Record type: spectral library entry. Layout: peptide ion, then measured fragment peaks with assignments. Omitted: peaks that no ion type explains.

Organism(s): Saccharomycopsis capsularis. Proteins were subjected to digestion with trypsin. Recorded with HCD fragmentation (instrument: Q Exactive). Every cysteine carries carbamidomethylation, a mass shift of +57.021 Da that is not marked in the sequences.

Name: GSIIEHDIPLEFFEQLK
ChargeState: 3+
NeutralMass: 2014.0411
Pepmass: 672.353
peak_mz: [102.055,110.072,120.081,129.102,130.086,147.113,173.129,183.149,201.123,211.144,240.134,249.123,253.093,258.108,260.197,267.149,277.118,295.142,340.186,370.243,371.227,382.136,388.256,405.177,481.752,482.254,495.218,517.297,664.365,752.356,811.435,865.441,940.476]
rel_int: [0.115,0.243,1.000,0.280,0.136,0.239,0.086,0.415,0.081,0.271,0.100,0.104,0.175,0.092,0.111,0.106,0.183,0.078,0.127,0.072,0.097,0.095,0.094,0.124,0.108,0.109,0.121,0.185,0.251,0.323,0.202,0.290,0.177]
ion: ["E immonium","H immonium","F immonium","y(1)-H2O","y(1)-NH3","y(1)","internal SI-CO","internal IP-CO","internal SI","internal IP","b(3)-H2O","internal EF-CO","internal HD","internal EQ","y(2)","internal FF-CO","internal EF","internal FF","internal PLE","y(3)-H2O","b(4)","internal EHD","y(3)","internal FEQ","b(9)++","b(9)++ 13C","internal IEHD","y(4)","y(5)","b(7)","y(6)","b(8)","y(7)"]
Posterior probability: 99%

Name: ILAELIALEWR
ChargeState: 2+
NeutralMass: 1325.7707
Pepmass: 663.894
peak_mz: [102.055,158.092,159.092,175.119,185.128,199.180,201.087,215.139,227.175,243.133,298.212,314.170,361.197,399.260,427.255,603.321,674.356,787.445,900.517,1029.565,1100.606,1101.607]
rel_int: [0.165,0.106,0.231,0.330,0.266,1.000,0.202,0.111,0.731,0.131,0.213,0.367,0.338,0.108,0.214,0.173,0.462,0.435,0.213,0.109,0.278,0.334]
ion: ["E immonium","y(1)-NH3","W immonium","y(1)","internal LA","a(2)","internal AE","internal EL-CO","b(2)","internal EL","b(3)","internal LAE","y(2)","a(4)","b(4)","y(4)","y(5)","y(6)","y(7)","y(8)","y(9)","y(9) 13C"]
Posterior probability: 99%

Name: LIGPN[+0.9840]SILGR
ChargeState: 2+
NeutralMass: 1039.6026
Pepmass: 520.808
peak_mz: [112.087,127.087,155.081,175.119,199.180,213.086,227.175,232.140,270.107,345.224,357.138,379.212,407.722,458.308,545.338,642.348,660.365,757.414,814.438]
rel_int: [0.041,0.142,0.121,0.126,0.911,0.068,0.184,0.093,0.077,0.167,0.046,0.177,0.089,0.092,0.428,0.045,0.257,0.140,1.000]
ion: ["R-NH3 immonium","internal GP-CO","internal GP","y(1)","a(2)","internal PN[+0.9840]","b(2)","y(2)","internal GPN[+0.9840]","y(3)","internal GPN[+0.9840]S","y(7)++","y(8)++","y(4)","y(5)","y(6)-H2O","y(6)","y(7)","y(8)"]
Posterior probability: 99%

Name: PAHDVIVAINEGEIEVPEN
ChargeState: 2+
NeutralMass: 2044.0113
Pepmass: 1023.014
peak_mz: [102.056,110.072,133.061,187.071,197.129,199.107,227.102,243.134,244.093,253.092,262.103,306.156,341.146,342.129,359.155,421.182,430.158,458.226,492.255,520.250,633.334,673.333,673.840,732.402,803.443,916.526,1345.651]
rel_int: [0.031,0.042,0.036,0.052,0.046,0.286,0.732,0.044,0.191,0.026,0.086,0.034,0.054,0.077,1.000,0.094,0.031,0.078,0.031,0.133,0.130,0.041,0.043,0.113,0.114,0.078,0.033]
ion: ["E immonium","H immonium","y(1)","internal EG","internal VP","internal PE-CO","internal PE","internal EI","y(2)-H2O","internal HD","y(2)","b(3)","y(3)-H2O","y(3)-NH3","y(3)","b(4)","internal NEGE","y(4)","a(5)","b(5)","b(6)","b(13)++","b(13)++ 13C","b(7)","b(8)","b(9)","b(13)"]
Posterior probability: 99%